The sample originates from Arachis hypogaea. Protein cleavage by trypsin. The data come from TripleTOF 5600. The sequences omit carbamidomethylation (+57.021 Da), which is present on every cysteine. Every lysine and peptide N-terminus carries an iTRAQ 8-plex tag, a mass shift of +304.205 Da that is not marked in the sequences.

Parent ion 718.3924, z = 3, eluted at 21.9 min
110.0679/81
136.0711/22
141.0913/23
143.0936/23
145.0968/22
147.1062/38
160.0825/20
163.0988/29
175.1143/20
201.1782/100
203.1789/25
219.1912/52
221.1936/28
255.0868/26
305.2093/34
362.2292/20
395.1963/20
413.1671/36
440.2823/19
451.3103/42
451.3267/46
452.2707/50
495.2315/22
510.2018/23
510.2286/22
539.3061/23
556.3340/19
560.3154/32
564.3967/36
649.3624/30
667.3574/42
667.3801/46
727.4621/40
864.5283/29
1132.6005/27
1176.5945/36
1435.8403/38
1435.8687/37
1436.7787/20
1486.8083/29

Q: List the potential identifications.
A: FSQPPAEDIHYIK
Est. probability: 99%

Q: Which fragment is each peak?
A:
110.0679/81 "immonium H"
136.0711/22 "none"
141.0913/23 "none"
143.0936/23 "none"
145.0968/22 "none"
147.1062/38 "none"
160.0825/20 "none"
163.0988/29 "none"
175.1143/20 "none"
201.1782/100 "none"
203.1789/25 "none"
219.1912/52 "none"
221.1936/28 "none"
255.0868/26 "none"
305.2093/34 "intact tag"
362.2292/20 "none"
395.1963/20 "none"
413.1671/36 "int PAED"
440.2823/19 "none"
451.3103/42 "y1"
451.3267/46 "none"
452.2707/50 "b1"
495.2315/22 "none"
510.2018/23 "none"
510.2286/22 "none"
539.3061/23 "b2"
556.3340/19 "none"
560.3154/32 "none"
564.3967/36 "y2"
649.3624/30 "b3-H2O"
667.3574/42 "none"
667.3801/46 "b3"
727.4621/40 "y3"
864.5283/29 "y4"
1132.6005/27 "none"
1176.5945/36 "b8"
1435.8403/38 "none"
1435.8687/37 "none"
1436.7787/20 "none"
1486.8083/29 "y10"

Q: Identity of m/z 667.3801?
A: Peak m/z 667.3801 -> b3: the first 3 residues (FSQ), charge 1+.

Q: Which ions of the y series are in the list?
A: y1, y2, y3, y4 and y10.

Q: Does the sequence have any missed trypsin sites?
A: Missed cleavages: none.

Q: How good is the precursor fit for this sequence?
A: A theoretical m/z of 718.3999 puts the error at -10.4 ppm.